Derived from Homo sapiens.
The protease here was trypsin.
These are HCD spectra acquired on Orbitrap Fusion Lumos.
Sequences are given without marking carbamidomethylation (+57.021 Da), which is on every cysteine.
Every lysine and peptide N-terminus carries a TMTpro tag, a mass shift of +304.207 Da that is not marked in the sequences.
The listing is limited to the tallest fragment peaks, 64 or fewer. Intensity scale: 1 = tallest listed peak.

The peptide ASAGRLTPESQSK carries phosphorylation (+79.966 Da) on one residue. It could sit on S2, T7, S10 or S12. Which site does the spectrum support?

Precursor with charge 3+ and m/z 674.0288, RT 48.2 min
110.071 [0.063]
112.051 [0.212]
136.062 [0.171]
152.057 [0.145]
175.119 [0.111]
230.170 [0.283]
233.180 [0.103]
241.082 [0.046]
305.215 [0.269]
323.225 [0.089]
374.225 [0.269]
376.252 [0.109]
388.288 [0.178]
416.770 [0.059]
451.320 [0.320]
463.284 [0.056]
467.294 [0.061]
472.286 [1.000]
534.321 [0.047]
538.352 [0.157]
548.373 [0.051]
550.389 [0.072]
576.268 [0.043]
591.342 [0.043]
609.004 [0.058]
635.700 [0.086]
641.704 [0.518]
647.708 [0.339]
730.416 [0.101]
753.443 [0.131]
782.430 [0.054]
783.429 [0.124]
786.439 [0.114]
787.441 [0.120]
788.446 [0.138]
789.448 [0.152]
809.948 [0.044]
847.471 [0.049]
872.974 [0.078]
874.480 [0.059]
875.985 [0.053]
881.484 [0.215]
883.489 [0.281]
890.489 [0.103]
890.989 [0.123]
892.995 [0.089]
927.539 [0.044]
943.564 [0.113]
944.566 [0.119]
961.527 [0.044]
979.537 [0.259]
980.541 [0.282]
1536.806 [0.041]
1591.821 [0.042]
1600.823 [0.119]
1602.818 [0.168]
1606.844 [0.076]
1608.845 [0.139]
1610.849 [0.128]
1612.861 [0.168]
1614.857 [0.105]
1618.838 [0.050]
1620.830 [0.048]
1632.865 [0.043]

T7 is the modified position, so the peptide reads ASAGRLT(ph)PESQSK. Evidence: y4 at 753.443 and y6 at 979.537. Fits T7. Does not fit S10. For b5²⁺ at 374.225, b2 at 463.284 and b3 at 534.321, T7 gives a match and placement on S2 gives none. What is seen for y2 at 538.352, y4 at 753.443 and y6 at 979.537 fits T7 and does not fit S12.

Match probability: 99%
Assigned peaks: 305.215: cleaved tag; 374.225: b5²⁺; 376.252: b1; 451.320: y1; 463.284: b2; 472.286: b7-H3PO4²⁺; 534.321: b3; 538.352: y2; 591.342: b4; 730.416: b5-NH3; 753.443: y4; 943.564: b7-H3PO4; 944.566: b7-H3PO4 13C; 961.527: y6-H2O; 979.537: y6; 980.541: y6 13C